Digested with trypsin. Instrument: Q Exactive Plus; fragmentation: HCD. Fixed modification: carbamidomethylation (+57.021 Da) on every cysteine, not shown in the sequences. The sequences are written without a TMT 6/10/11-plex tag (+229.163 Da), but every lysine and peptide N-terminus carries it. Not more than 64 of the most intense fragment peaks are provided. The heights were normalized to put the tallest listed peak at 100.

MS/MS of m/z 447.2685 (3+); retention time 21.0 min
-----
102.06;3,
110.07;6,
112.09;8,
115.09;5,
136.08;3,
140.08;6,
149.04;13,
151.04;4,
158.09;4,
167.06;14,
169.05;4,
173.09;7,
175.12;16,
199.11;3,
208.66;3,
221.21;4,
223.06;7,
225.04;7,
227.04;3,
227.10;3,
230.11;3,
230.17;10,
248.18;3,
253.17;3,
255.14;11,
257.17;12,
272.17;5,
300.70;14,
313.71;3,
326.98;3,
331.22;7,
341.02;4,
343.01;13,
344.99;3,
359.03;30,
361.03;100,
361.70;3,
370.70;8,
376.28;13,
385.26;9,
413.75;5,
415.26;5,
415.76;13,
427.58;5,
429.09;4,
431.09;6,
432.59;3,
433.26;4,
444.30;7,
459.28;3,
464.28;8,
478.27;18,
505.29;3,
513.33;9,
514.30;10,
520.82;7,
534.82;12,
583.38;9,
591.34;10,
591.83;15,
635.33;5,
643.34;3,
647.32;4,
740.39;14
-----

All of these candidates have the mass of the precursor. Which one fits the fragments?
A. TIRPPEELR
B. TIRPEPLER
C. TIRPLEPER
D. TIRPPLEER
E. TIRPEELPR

E, that is, TIRPEELPR. The b and y ions that match come to 8 for A, 10 for B, 8 for C, 8 for D and 14 for E.

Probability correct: 0.99
Assigned peaks:
m/z 102.06: Imm-E
m/z 112.09: Imm-R-NH3
m/z 158.09: y1-NH3
m/z 175.12: y1
m/z 230.17: whole tag
m/z 255.14: y2-NH3
m/z 272.17: y2
m/z 300.70: b3++
m/z 331.22: b1
m/z 361.70: y6-H2O++
m/z 370.70: y6++
m/z 385.26: y3
m/z 413.75: b5++
m/z 444.30: b2
m/z 478.27: b6++
m/z 505.29: y8++
m/z 514.30: y4
m/z 534.82: b7++
m/z 583.38: b3-NH3
m/z 643.34: y5
m/z 740.39: y6